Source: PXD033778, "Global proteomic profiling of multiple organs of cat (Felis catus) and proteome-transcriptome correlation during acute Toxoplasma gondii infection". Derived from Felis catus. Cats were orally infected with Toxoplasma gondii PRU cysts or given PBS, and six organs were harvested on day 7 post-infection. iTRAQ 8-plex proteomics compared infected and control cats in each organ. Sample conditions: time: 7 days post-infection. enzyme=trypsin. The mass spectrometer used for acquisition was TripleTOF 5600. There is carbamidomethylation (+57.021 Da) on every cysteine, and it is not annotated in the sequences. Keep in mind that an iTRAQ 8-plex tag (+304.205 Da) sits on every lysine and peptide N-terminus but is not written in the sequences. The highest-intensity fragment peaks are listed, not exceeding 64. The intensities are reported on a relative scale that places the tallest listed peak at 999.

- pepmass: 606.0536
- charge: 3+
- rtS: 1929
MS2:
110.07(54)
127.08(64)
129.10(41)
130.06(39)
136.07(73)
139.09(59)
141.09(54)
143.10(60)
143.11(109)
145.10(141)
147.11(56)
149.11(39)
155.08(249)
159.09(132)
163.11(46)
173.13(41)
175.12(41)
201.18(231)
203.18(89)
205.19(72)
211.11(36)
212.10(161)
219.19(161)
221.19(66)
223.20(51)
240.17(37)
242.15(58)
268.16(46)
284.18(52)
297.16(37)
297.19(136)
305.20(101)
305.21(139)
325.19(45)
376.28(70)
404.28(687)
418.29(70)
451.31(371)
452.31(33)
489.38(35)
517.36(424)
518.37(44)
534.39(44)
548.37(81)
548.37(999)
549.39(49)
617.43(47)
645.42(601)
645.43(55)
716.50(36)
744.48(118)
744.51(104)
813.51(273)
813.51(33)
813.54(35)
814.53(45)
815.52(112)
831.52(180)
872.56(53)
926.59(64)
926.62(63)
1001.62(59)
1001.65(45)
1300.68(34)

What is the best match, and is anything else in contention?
{"VLQVSIGPGLPK": "99%"}

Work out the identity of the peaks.
y1 = 451.31; y2 = 548.37; y5 = 815.52; b1 = 404.28; b2 = 517.36; b3 = 645.42; b5 = 831.52; b7 = 1001.62; b5-H2O = 813.51; b6-H2O = 926.59; a1 = 376.28; a2 = 489.38; a3 = 617.43; int. GP-CO = 127.08; int. GP = 155.08; int. GPG = 212.10; int. LQ = 242.15; int. IGP = 268.16

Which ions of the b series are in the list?
b1, b2, b3, b5 and b7.

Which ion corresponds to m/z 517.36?
m/z 517.36 is labelled b2, which refers to the first 2 residues (VL), charge 1+.